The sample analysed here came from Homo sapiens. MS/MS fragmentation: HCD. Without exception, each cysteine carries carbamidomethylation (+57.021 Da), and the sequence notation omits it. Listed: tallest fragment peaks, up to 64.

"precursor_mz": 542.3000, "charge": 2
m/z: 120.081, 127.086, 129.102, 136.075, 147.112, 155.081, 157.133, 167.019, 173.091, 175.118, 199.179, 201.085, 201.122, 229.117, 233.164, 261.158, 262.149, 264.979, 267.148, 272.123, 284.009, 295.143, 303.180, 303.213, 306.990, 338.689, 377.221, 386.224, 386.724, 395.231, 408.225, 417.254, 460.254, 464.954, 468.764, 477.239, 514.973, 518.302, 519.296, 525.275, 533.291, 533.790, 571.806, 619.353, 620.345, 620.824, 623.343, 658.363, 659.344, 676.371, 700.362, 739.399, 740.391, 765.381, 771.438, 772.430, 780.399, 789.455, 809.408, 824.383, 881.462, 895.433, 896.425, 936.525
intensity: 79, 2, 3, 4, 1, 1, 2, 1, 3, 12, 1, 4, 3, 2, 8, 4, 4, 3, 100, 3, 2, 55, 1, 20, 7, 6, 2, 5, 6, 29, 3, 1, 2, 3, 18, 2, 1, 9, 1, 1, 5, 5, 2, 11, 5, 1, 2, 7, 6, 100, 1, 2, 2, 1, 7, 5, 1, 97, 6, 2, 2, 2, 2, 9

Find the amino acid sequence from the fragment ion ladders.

Precursor record: m/z 542.3000 | charge 2+ | neutral mass 1082.585 Da.

Beginning at water plus a proton (19.018), read the y ions from the C-terminus:
y1 175.118: +156.100 = R
y2 303.213: +128.095 = K
y3 417.254: +114.041 = N
y4 518.302: +101.048 = T
y5 619.353: +101.051 = T
y6 676.371: +57.018 = G
y7 789.455: +113.084 = L/I
y8 936.525: +147.070 = F
From the end of the y ladder to the whole peptide (MH+): 147.07 = F

b series, reading in from the N-terminus, initial value a proton (1.007):
b2 295.143: +294.136 = a gap consistent with F + F
b3 408.225: +113.082 = L/I

The matching peptide is FFLGTTNKR; 1082.587 Da is its calculated mass. The mass differences alone cannot distinguish L from I.

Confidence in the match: 99%
Annotation:
- 120.081: immonium F
- 175.118: y1
- 233.164: int FL-CO
- 261.158: int FL
- 267.148: a2
- 295.143: b2
- 303.213: y2
- 338.689: y6(2+)
- 386.224: y7-H2O(2+)
- 395.231: y7(2+)
- 408.225: b3
- 417.254: y3
- 460.254: y8-NH3(2+)
- 468.764: y8(2+)
- 518.302: y4
- 533.291: p-H2O(2+)
- 533.790: p-NH3(2+)
- 619.353: y5
- 658.363: y6-H2O
- 659.344: y6-NH3
- 676.371: y6
- 771.438: y7-H2O
- 772.430: y7-NH3
- 789.455: y7
- 936.525: y8